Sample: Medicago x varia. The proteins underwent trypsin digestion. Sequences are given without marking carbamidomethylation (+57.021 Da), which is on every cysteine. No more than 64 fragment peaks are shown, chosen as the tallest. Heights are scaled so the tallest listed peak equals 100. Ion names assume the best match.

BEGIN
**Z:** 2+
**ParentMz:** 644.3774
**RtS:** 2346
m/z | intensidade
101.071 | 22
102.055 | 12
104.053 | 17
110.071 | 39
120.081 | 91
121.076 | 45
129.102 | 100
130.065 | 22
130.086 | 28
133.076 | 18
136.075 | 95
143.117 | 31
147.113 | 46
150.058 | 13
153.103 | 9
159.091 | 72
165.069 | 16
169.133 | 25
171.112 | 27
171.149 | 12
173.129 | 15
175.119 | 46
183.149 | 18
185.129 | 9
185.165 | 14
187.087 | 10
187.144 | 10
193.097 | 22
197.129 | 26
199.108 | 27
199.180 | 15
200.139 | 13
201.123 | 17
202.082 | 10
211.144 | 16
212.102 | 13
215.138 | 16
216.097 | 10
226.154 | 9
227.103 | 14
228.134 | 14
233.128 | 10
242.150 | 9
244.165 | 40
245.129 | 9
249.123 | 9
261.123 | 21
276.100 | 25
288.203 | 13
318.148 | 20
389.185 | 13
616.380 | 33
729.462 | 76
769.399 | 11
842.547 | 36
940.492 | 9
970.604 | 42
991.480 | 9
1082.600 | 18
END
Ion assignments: 175.119: y1 +R, 288.203: y2 +I, 616.380: y5 +NTI, 729.462: y6 +L, 842.547: y7 +I, 970.604: y8 +Q, 171.112: b2 +AV, 318.148: b3 +M[Oxidation], 153.103: b2-H2O, 769.399: b7-NH3, 143.117: a2, 389.185: internal M[Oxidation]QI, 101.071: imm. Q, 104.053: imm. M
ID: AVM[Oxidation]QILNTIIR (confident)
Chemical formula: C56H102N16O16S
Calculated monoisotopic mass: 1286.7380 Da
Explained intensity: 27%
Source protein: Glutamate-glyoxylate aminotransferase (11409437, G7JYY7)
Position in protein: 142-152
Precursor neutral mass: 1286.740 Da
Residues the ladder does not order: A1-V2, N7-I9